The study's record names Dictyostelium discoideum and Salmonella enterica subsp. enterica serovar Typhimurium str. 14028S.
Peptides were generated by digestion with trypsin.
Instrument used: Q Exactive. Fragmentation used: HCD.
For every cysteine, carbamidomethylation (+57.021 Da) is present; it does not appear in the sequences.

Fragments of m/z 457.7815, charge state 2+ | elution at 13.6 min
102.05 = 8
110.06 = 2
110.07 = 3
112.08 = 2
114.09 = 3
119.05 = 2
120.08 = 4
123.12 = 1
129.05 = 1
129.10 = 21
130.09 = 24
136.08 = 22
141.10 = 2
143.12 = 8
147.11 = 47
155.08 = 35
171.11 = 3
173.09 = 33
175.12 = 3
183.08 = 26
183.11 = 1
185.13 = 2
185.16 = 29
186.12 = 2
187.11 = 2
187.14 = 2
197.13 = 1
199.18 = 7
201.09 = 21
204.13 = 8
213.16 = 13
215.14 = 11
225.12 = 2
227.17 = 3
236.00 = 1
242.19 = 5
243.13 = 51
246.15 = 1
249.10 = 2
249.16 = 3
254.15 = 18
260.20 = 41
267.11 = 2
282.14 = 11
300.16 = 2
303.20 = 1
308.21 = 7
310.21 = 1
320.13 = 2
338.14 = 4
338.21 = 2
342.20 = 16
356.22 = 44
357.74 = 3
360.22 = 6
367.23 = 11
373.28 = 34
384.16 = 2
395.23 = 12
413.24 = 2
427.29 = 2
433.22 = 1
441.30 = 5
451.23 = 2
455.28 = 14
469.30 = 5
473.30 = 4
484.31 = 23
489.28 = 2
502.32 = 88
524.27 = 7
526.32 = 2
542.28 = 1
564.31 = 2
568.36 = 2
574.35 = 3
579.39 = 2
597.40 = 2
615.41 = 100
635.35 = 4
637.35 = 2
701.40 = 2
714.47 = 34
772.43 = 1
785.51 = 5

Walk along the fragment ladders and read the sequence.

The precursor appears at m/z 457.7815 with charge 2+; its neutral mass is 913.548 Da.

y series | from C-terminus | start H2O + H+ (19.018):
y1 147.11: +128.09 = K
y2 260.20: +113.09 = L/I
y3 373.28: +113.08 = L/I
y4 502.32: +129.04 = E
y5 615.41: +113.09 = L/I
y6 714.47: +99.06 = V
y7 785.51: +71.04 = A
Last y ion to MH+: 129.05 = E

The b ladder begins at 1.007 (a proton) and is read from the N-terminus:
b2 201.09: +200.08 = a gap, perhaps A + E
b3 300.16: +99.07 = V
b4 413.24: +113.08 = L/I
b5 542.28: +129.04 = E
Gap from the last b ion to MH+ - H2O: 354.27 = a gap, left open

The matched peptide is EAVIELIK, calculated mass 913.548 Da. The masses do not tell L from I, so that choice is not read from the ladders.

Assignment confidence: confident, 99%
Interpreted peaks:
mz,ion
102.05,a1
129.10,y1-H2O
130.09,y1-NH3
143.12,internal-AV-CO
147.11,y1
171.11,internal-AV
173.09,a2
183.08,b2-H2O
185.16,internal-VI-CO
199.18,internal-LI-CO
201.09,b2
213.16,internal-VI
215.14,internal-IE-CO
225.12,internal-IE-H2O
227.17,internal-LI
242.19,y2-H2O
243.13,internal-IE
260.20,y2
282.14,b3-H2O
300.16,b3
308.21,y5 2+
338.21,internal-IEL-H2O
342.20,internal-VIE
356.22,internal-IEL
357.74,y6 2+
373.28,y3
395.23,b4-H2O
413.24,b4
455.28,internal-VIEL
469.30,internal-IELI
484.31,y4-H2O
502.32,y4
524.27,b5-H2O
542.28,b5
597.40,y5-H2O
615.41,y5
637.35,b6-H2O
714.47,y6
785.51,y7